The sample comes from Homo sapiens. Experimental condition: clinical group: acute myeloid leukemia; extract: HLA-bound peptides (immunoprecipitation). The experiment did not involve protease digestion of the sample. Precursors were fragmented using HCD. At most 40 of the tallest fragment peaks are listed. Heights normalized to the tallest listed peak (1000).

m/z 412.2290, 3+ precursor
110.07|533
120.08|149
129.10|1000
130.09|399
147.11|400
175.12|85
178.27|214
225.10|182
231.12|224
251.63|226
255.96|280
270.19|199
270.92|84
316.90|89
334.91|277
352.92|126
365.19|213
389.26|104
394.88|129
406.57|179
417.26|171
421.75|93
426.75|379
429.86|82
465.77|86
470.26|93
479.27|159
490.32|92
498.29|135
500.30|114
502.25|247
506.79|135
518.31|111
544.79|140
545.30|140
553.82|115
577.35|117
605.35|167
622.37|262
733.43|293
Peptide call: RLFTSKHSMK
Posterior probability: 99%
Mods: none
Molecular formula: C54H91N17O14S
Mass error: -0.0 ppm
Backbone bonds with an ion: 8 of 9
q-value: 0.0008
Species: Homo sapiens
Observed mass: 1233.665 Da
Residues whose order the peaks leave open: R1-L2
Peak labels: 147.11 (y1 +K), 365.19 (y3 +SM), 502.25 (y4 +H), 251.63 (y4++), 270.19 (b2 +RL), 417.26 (b3 +F), 518.31 (b4 +T), 605.35 (b5 +S), 733.43 (b6 +K), 479.27 (b8++ +HS), 544.79 (b9++ +M), 129.10 (y1-H2O), 130.09 (y1-NH3), 500.30 (b4-H2O), 426.75 (b7-H2O++), 470.26 (b8-H2O++), 389.26 (a3), 577.35 (a5), 225.10 (internal HS), 110.07 (imm H), 120.08 (imm F)